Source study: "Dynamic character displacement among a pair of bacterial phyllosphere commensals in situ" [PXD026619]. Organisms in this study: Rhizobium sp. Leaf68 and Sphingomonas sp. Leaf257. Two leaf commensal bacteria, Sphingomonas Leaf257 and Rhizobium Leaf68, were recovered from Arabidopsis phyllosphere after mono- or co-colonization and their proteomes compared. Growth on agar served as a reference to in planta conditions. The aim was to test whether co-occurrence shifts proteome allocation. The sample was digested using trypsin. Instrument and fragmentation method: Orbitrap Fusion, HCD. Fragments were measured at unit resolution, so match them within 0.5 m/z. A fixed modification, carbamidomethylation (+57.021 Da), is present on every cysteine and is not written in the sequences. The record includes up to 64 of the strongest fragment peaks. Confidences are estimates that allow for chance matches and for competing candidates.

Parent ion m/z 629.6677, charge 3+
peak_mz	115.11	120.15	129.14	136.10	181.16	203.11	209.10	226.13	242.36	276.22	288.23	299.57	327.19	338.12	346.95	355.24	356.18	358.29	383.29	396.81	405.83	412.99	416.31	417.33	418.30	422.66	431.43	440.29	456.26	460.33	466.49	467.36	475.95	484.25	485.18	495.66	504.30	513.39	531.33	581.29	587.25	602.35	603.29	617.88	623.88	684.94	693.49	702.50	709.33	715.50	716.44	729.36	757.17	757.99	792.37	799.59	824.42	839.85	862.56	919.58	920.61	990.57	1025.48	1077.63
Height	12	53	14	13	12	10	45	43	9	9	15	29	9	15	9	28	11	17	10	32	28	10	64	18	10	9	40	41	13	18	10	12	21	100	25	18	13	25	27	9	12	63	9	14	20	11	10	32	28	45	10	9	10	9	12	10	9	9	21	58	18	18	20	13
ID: HAFQPQTSAGFLADLRK - near certain
PTMs: none
Chemical formula: C85H131N25O24
Precursor error: +0.7 ppm
Backbone bonds with an ion: 12 of 16
Observed mass: 1885.981 Da
Order not shown by the fragments: H1-A2, F3-Q4, L15-K17
Peaks accounted for:
m/z 484.25: b4
m/z 416.31: y3
m/z 602.35: y5
m/z 919.58: y8
m/z 120.15: immonium F
m/z 715.50: y6
m/z 209.10: b2
m/z 440.29: b8-H2O 2+
m/z 702.50: y13 2+
m/z 709.33: b6
m/z 355.24: b6 2+
m/z 405.83: b7 2+
m/z 531.33: y4
m/z 485.18: b4 13C
m/z 513.39: b10 2+ or y4-H2O
m/z 862.56: y7
m/z 623.88: precursor-H2O 3+
m/z 1025.48: b10
m/z 460.33: y8 2+
m/z 495.66: y9 2+
m/z 920.61: y8 13C
m/z 417.33: y3 13C
m/z 990.57: y9
m/z 358.29: y6 2+
m/z 338.12: b3-H2O
m/z 129.14: y1-H2O
m/z 1077.63: y10
m/z 504.30: b10-H2O 2+
m/z 456.26: a4
m/z 181.16: a2
m/z 587.25: b11 2+
m/z 792.37: b7-H2O
m/z 716.44: y6 13C
m/z 581.29: b5
m/z 603.29: y5 13C
m/z 839.85: y15 2+